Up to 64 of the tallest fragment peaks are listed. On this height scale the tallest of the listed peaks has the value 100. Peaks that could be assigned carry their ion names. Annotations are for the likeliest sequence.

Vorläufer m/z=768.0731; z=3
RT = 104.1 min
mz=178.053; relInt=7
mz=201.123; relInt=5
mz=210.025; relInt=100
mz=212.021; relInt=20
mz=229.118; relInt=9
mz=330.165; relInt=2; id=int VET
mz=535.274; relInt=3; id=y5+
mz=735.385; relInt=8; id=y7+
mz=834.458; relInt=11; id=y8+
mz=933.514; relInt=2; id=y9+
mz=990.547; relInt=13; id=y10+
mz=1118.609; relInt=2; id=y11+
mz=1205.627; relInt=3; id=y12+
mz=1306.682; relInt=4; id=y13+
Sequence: GIPGSDIKVETSQGVVSLSSDVK
Conf.: 90%
Could also be: none close
PTMs: none; Formula: C98H168N26O37; Calculated monoisotopic mass: 2301.2064 Da; Error: -3.9 ppm; Intensity explained: 25%; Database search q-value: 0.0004; Species: Pseudomonas putida; Measured neutral mass: 2301.197 Da; Order not shown by the fragments: G1-E10, S17-L18, S19-K23

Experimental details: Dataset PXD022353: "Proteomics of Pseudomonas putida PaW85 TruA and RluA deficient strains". The material is from Pseudomonas putida KT2440. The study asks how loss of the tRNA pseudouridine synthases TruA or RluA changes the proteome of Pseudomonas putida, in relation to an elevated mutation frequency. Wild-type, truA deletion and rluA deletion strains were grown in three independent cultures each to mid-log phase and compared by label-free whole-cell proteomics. Conditions of this sample: strain: PaW85 (KT2440 isogenic); material: whole cells; genotype: wild type; medium: M9 glucose + casamino acids; time: mid-log phase. Protein cleavage by trypsin. MS/MS acquired on LTQ Orbitrap XL.